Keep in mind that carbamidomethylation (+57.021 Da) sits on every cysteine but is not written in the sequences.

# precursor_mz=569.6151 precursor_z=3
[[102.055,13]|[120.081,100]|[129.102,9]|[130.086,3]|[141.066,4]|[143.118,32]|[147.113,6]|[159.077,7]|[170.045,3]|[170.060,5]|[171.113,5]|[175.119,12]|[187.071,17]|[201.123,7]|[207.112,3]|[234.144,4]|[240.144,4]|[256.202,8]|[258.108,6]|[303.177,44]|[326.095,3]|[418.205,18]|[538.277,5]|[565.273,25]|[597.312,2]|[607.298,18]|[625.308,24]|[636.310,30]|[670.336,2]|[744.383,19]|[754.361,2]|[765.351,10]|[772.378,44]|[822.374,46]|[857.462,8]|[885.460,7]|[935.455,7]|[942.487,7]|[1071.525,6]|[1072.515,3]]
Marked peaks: 102.06 imm(E), 120.08 imm(F), 143.12 internal-LG-CO, 159.08 internal-GE-CO, 171.11 internal-LG, 175.12 y1, 187.07 internal-GE, 258.11 internal-GEA, 303.18 y3, 418.21 y4, 538.28 b4, 565.27 y5, 597.31 a5, 607.30 b5-H2O, 625.31 b5, 636.31 y6, 744.38 a6, 754.36 b6-H2O, 765.35 y7, 772.38 b6, 822.37 y8, 857.46 a7, 885.46 b7, 935.46 y9, 942.49 b8, 1071.53 b9
Rank 1: RSFFSFLGEAFDGAR
Posterior probability: 99%
Modifications: none
Calculated monoisotopic mass: 1705.8213 Da
Error: +1.3 ppm
Intensity explained: 89%
Observed mass: 1705.823 Da
Order taken from the database: R1-F4, G13-A14

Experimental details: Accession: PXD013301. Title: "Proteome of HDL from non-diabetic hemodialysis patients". Sample from Homo sapiens. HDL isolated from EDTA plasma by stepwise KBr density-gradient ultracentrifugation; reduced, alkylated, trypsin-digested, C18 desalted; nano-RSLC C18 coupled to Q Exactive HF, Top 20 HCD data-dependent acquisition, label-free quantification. Conditions of this sample: material: HDL from plasma; clinical group: hemodialysis, non-diabetic. Enzymatic digestion was performed using trypsin.